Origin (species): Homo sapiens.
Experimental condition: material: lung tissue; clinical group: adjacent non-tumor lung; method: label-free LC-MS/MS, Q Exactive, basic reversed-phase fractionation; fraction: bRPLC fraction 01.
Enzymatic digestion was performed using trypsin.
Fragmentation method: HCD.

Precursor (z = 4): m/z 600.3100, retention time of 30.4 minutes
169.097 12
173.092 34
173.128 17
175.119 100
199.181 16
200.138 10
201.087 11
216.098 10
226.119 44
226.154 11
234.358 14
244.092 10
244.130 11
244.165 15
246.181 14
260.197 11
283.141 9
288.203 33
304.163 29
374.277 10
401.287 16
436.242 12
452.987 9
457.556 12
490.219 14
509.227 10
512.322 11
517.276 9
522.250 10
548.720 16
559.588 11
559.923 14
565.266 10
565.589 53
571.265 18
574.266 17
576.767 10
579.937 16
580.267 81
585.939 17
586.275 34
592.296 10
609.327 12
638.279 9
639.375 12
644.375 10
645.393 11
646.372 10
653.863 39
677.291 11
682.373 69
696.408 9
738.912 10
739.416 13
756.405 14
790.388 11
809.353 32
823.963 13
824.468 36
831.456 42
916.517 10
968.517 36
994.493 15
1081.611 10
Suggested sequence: (+43.01)-AEEEHLGILGPQLHADVGDKVK - strong
PTMs: carbamylation on the N-terminus
Calculated mass: 2397.2288 Da
Precursor error: -7.5 ppm
Bonds covered: 12 of 21
Protein's organism: Homo sapiens
Measured neutral mass: 2397.211 Da
Explained peaks: 216.098 -> a2, 244.092 -> b2, 246.181 -> y2, 283.141 -> internal GPQ, 374.277 -> y3, 436.242 -> y12³⁺, 645.393 -> y6, 653.863 -> y12²⁺, 682.373 -> y13²⁺, 738.912 -> y14²⁺, 739.416 -> y14²⁺ isotope, 809.353 -> b7, 823.963 -> y16²⁺, 831.456 -> y8, 968.517 -> y9, 1081.611 -> y10